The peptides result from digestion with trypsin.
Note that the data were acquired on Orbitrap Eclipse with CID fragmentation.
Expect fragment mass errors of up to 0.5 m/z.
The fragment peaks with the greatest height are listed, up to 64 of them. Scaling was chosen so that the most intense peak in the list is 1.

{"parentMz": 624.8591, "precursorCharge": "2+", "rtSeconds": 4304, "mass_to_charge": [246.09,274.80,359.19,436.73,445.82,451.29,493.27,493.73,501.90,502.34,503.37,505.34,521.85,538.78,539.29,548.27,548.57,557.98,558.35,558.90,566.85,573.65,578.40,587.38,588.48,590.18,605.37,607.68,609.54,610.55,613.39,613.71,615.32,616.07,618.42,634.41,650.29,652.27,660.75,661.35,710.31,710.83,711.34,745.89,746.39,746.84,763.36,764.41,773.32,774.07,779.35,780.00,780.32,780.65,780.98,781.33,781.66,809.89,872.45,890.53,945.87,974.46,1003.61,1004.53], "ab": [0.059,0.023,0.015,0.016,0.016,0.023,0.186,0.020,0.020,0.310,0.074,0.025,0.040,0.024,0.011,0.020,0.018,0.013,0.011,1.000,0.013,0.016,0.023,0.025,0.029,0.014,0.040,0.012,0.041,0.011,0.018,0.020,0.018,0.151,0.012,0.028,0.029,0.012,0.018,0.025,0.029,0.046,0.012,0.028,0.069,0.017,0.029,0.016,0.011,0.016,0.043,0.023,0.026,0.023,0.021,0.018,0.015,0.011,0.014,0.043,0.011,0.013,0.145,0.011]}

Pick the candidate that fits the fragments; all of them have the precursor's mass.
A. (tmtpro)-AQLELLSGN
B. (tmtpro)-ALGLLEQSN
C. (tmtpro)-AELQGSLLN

Which one? C, (tmtpro)-AELQGSLLN. Count of matched b and y ions: 3 for A, 1 for B and 9 for C.

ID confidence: confident, 99%
Marked peaks: prec-H2O++ 616.07 | b7+ 1003.61 | b4+ 746.39 | y2+ 246.09 | b6+ 890.53 | b2+ 505.34 | b7+ M+1 1004.53